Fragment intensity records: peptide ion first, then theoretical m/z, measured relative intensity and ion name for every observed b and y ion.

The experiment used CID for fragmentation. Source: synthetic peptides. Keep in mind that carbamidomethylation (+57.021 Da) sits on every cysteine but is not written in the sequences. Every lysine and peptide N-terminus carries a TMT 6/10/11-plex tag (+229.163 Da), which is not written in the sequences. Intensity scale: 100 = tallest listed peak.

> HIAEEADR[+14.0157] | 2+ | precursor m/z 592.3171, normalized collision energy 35
189.135|49 y1
304.162|7 y2
317.146|1 y5 2+
340.700|3 b4 2+
352.664|2 y6 2+
367.229|29 b1
375.199|23 y3
409.206|1 y7 2+
440.740|11 b6 2+
480.313|30 b2
498.253|18 b7 2+
504.241|27 y4
551.350|68 b3
633.284|6 y5
680.393|19 b4
704.321|28 y6
809.435|18 b5
817.405|32 y7
880.473|19 b6
995.500|100 b7

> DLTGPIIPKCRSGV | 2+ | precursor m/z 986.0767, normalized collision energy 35
345.197|22 b1
418.241|2 y4
458.281|14 b2
516.795|5 y7 2+
559.329|18 b3
573.337|3 y8 2+
578.271|4 y5
616.350|17 b4
629.879|1 y9 2+
678.405|7 y10 2+
697.445|1 b9 2+
706.916|11 y11 2+
713.403|7 b5
757.440|8 y12 2+
777.460|2 b10 2+
813.982|100 y13 2+
826.487|40 b6
855.510|9 b11 2+
899.026|8 b12 2+
927.537|13 b13 2+
935.529|3 y6
939.571|47 b7
1032.582|100 y7
1145.666|17 y8
1258.750|2 y9
1355.803|18 y10
1393.882|2 b9
1412.824|21 y11
1513.872|13 y12
1626.956|9 y13
1797.046|2 b12

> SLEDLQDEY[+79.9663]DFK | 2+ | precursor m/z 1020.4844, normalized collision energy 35
317.202|4 b1
376.276|24 y1
430.286|9 b2
523.344|79 y2
559.329|17 b3
563.239|2 y6 2+
627.268|1 y7 2+
638.371|8 y3
674.356|100 b4
683.810|2 y8 2+
741.324|4 y9 2+
787.440|24 b5
805.845|3 y10 2+
862.387|5 y11 2+
881.401|13 y4
915.498|29 b6
1010.443|4 y5
1030.525|47 b7
1125.470|23 y6
1159.568|13 b8
1253.529|2 y7
1366.613|55 y8
1402.598|6 b9
1481.640|19 y9
1517.625|57 b10
1610.682|2 y10
1664.693|11 b11
1723.766|2 y11

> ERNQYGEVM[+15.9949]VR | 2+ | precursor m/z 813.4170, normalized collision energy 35
274.187|3 y2
359.213|7 b1
460.743|2 b5 2+
515.314|18 b2
520.291|47 y4
553.775|5 b7 2+
603.309|7 b8 2+
629.357|8 b3
634.314|100 y10 2+
649.334|5 y5
676.827|23 b9 2+
706.355|10 y6
757.415|13 b4
869.419|6 y7
920.479|6 b5
977.500|5 b6
997.477|7 y8
1106.543|100 b7
1111.520|18 y9
1205.611|9 b8
1267.621|4 y10
1451.715|25 b10

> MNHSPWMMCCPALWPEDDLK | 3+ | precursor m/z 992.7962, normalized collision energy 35
376.276|4 y1
473.258|2 y6 2+
475.254|2 b2
489.360|6 y2
491.742|2 b6 2+
557.262|3 b7 2+
566.298|3 y7 2+
604.387|4 y3
612.313|4 b3
622.840|3 y8 2+
699.345|10 b4
702.798|4 b9 2+
706.885|4 y10 2+
719.414|3 y4
782.813|22 b10 2+
786.900|1 y11 2+
831.339|4 b11 2+
848.456|3 y5
866.858|64 b12 2+
923.400|75 b13 2+
932.436|8 y13 2+
945.509|100 y6
982.477|3 b6
1016.440|24 b14 2+
1064.966|1 b15 2+
1090.996|1 y15 2+
1113.517|10 b7
1129.487|1 b16 2+
1131.588|34 y7
1139.522|3 y16 2+
1187.001|1 b17 2+
1244.558|14 b8
1301.056|2 b19 2+
1315.710|2 y9
1404.588|4 b9
1412.762|9 y10
1564.619|4 b10
1572.793|1 y11
1845.793|2 b13

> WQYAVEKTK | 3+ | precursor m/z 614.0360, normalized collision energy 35
188.642|2 y1 2+
376.276|21 y1
416.250|35 b1
417.794|100 y3 2+
477.323|29 y2
482.316|31 y4 2+
531.850|35 y5 2+
544.308|35 b2
567.368|40 y6 2+
648.900|38 y7 2+
682.392|19 b7 2+
707.371|20 b3
712.929|93 y8 2+
732.916|18 b8 2+
778.409|19 b4
834.581|33 y3
877.477|15 b5
963.624|10 y4
1006.520|21 b6
1062.692|6 y5
1133.729|5 y6
1296.793|2 y7

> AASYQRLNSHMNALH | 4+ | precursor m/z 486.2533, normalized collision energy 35
156.077|10 y1
269.161|2 y2
293.144|2 y5 2+
340.198|2 y3
361.674|2 y6 2+
440.891|3 y11 3+
453.753|14 b6 2+
454.241|10 y4
459.276|4 b3
462.211|1 y8 2+
496.924|3 b11 3+
510.295|2 b7 2+
518.753|2 y9 2+
534.938|42 b12 3+
547.935|1 y14 3+
558.617|100 b13 3+
567.317|11 b8 2+
585.281|13 y5
596.804|18 y10 2+
610.833|28 b9 2+
660.833|2 y11 2+
679.362|22 b10 2+
722.340|1 y6
744.883|2 b11 2+
837.423|3 b13 2+

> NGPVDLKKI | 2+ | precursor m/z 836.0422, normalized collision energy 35
344.213|13 b1
401.235|3 b2
480.355|17 y4 2+
489.360|6 y2
537.868|3 y5 2+
591.866|2 b7 2+
597.356|6 b4
635.929|6 y7 2+
664.439|10 y8 2+
712.383|52 b5
770.495|100 b8 2+
825.467|7 b6
846.618|4 y3
959.702|39 y4
1074.729|5 y5
1182.725|2 b7
1270.850|5 y7
1327.871|9 y8

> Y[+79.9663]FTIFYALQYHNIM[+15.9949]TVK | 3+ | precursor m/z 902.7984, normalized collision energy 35
362.217|2 y4 2+
376.276|66 y1
418.759|1 y5 2+
473.200|24 b1
475.344|22 y2
544.310|28 y7 2+
576.392|29 y3
620.268|11 b2
625.842|22 y8 2+
689.871|11 y9 2+
721.316|8 b3
723.427|37 y4
746.413|21 y10 2+
781.932|13 y11 2+
834.400|37 b4
836.511|53 y5
863.463|39 y12 2+
878.921|65 b11 2+
935.942|87 b12 2+
936.998|45 y13 2+
950.554|61 y6
981.468|52 b5
992.484|100 b13 2+
993.540|14 y14 2+
1044.063|7 y15 2+
1066.002|41 b14 2+
1087.613|34 y7
1116.526|13 b15 2+
1117.598|13 y16 2+
1144.532|34 b6
1166.060|16 b16 2+
1215.569|35 b7
1250.677|12 y8
1328.653|27 b8
1378.735|8 y9
1456.712|32 b9
1491.819|3 y10
1562.856|3 y11
1619.775|17 b10
1756.834|1 b11

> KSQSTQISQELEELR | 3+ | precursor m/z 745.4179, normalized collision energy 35
288.203|27 y2
294.218|3 b1 2+
337.734|4 b2 2+
401.763|15 b3 2+
417.246|11 y3
445.279|15 b4 2+
458.740|1 y7 2+
495.803|22 b5 2+
546.288|24 y4
559.832|92 b6 2+
587.428|7 b1
616.374|59 b7 2+
659.372|51 y5
673.352|1 y11 2+
674.460|4 b2
723.919|25 b9 2+
780.897|1 y13 2+
788.415|100 y6
802.519|6 b3
844.983|33 b11 2+
889.551|5 b4
909.504|57 b12 2+
916.473|14 y7
974.025|91 b13 2+
990.598|6 b5
1003.505|82 y8
1030.567|23 b14 2+
1116.589|24 y9
1118.657|10 b6
1231.741|7 b7
1244.648|7 y10
1318.773|2 b8
1345.696|5 y11
1432.728|5 y12
1647.818|3 y14

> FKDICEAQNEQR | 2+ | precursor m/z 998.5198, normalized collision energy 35
303.178|5 y2
377.239|1 b1
432.220|2 y3
546.263|2 y4
626.344|2 b6 2+
631.775|2 y10 2+
661.863|3 b7 2+
674.322|4 y5
725.892|9 b8 2+
734.497|15 b2
745.359|40 y6
782.913|5 b9 2+
810.404|11 y11 2+
847.435|14 b10 2+
849.523|100 b3
874.401|5 y7
911.464|23 b11 2+
962.608|15 b4
1034.432|11 y8
1122.638|4 b5
1147.516|92 y9
1251.681|29 b6
1262.543|15 y10
1322.718|8 b7
1450.776|10 b8
1564.819|4 b9
1619.801|6 y11
1693.862|23 b10
1821.921|15 b11

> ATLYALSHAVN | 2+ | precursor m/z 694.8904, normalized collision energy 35
440.225|2 y4
515.339|1 b3
527.257|3 y5
543.811|28 b8 2+
544.790|5 y10 2+
579.329|100 b9 2+
628.864|81 b10 2+
640.341|2 y6
678.402|4 b4
749.440|5 b5
862.524|9 b6
874.442|1 y8
949.556|14 b7

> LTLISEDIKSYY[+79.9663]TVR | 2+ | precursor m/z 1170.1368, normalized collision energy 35
343.254|5 b1
375.235|2 y3
444.302|16 b2
557.386|30 b3
613.313|1 y7 2+
618.265|6 y4
669.855|4 y8 2+
670.470|39 b4
727.368|3 y9 2+
736.460|4 b9 2+
757.502|12 b5
779.976|1 b10 2+
781.328|8 y5
835.405|5 y11 2+
861.508|3 b11 2+
868.360|39 y6
886.545|18 b6
891.947|3 y12 2+
948.490|5 y13 2+
983.023|12 b12 2+
999.013|16 y14 2+
1001.572|100 b7
1033.547|16 b13 2+
1083.081|15 b14 2+
1114.656|21 b8
1225.618|14 y7
1338.702|70 y8
1453.729|18 y9
1471.914|28 b9
1558.946|5 b10
1582.772|3 y10
1669.804|21 y11
1722.009|4 b11
1782.888|8 y12
1895.972|4 y13
1965.039|2 b12
1997.019|6 y14